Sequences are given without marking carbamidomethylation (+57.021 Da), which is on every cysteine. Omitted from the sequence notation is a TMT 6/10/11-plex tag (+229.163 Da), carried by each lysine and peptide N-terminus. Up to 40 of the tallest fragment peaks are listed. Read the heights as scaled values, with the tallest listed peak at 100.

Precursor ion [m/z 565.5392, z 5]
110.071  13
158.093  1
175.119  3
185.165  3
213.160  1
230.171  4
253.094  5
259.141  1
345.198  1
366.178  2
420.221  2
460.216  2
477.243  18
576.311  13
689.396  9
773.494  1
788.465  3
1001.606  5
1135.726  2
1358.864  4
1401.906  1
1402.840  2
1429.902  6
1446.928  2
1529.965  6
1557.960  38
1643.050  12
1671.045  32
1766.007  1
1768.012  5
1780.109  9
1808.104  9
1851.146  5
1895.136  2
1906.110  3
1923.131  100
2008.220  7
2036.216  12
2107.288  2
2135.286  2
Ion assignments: 110.07 = imm H, 158.09 = y1-NH3, 175.12 = y1, 185.17 = LV-CO internal, 213.16 = LV internal, 230.17 = whole tag, 253.09 = HD internal, 259.14 = y2-NH3, 345.20 = b1, 366.18 = IHD internal, 420.22 = y4, 460.22 = y5-NH3, 477.24 = y5, 576.31 = y6, 689.40 = y7, 773.49 = b3, 788.47 = y8, 1001.61 = b5, 1358.86 = b6, 1401.91 = a7, 1429.90 = b7, 1529.97 = a8, 1557.96 = b8, 1643.05 = a9, 1671.05 = b9, 1780.11 = a10, 1808.10 = b10, 1895.14 = a11, 1906.11 = b11-NH3, 1923.13 = b11, 2008.22 = a12, 2036.22 = b12, 2107.29 = a13, 2135.29 = b13
Proposed peptide: DAKLDKAQIHDLVLVGGSTR
Posterior probability: 0.99
Alternative assignments: none found
Formula: C116[13C]12H218N31[15N]3O36 | Precursor error: +0.3 ppm | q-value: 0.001 | Source protein: Heat shock 70 kDa protein 1A (HSPA1A, P0DMV8) | Location: 323-342 | Species: Homo sapiens | Measured neutral mass: 2822.660 Da | Residues the ladder does not order: A2-K3, L4-D5, G17-T19

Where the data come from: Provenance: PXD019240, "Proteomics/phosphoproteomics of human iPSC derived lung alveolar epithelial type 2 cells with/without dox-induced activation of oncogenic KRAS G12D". The origin of the sample is Homo sapiens. Sample details: strain: iPSC line with NKX2-1 GFP and SFTPC tdTomato reporters; material: iPSC-derived alveolar epithelial type 2 cells; genotype: doxycycline-inducible KRAS G12D in AAVS1; extract: whole proteome; tmt mix: doxycycline vs vehicle. Proteins were digested with trypsin. Acquisition was done on Q Exactive HF-X. Charge deconvolution was applied to those fragments whose charge was readable.